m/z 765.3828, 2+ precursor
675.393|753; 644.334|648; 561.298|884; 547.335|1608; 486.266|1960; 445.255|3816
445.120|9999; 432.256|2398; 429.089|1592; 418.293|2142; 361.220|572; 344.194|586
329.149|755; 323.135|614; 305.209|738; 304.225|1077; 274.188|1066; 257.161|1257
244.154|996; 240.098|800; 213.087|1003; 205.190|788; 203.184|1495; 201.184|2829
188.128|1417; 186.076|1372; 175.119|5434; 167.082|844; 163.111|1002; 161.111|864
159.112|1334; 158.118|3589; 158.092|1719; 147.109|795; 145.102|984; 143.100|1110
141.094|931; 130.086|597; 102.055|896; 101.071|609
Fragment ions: {"y1+": 175.119, "y2+": 274.188, "y3+": 361.220, "y4+": 432.256, "y5+": 561.298, "b1+": 418.293, "b2+": 547.335, "b3+": 675.393, "y1-NH3+": 158.092, "y2-NH3+": 257.161, "y3-NH3+": 344.194, "y6-CH4SO+": 644.334, "imm. Q": 101.071, "imm. E": 102.055, "cleaved tag": 305.209}
Sequence: [iTRAQ8plex]-LEQM[Oxidation]M[Oxidation]EASVR [0.99]
Modifications: an iTRAQ 8-plex tag on the N-terminus, oxidation on M4 and oxidation on M5
Chemical formula: C55[13C]7H108N17[15N]O22S2
Protein match: Vacuolar protein sorting 13 homolog C (Vps13c, A0A8I5ZMR7)

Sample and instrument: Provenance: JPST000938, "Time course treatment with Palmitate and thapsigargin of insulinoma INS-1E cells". The analysed material came from Rattus rattus. Proteins digested, iTRAQ 8-plex labelled, pooled, fractionated by liquid chromatography (fractions each run separately), analysed by LC-MS/MS on LTQ Orbitrap Velos. Digest: trypsin. Acquisition: HCD on LTQ Orbitrap Velos.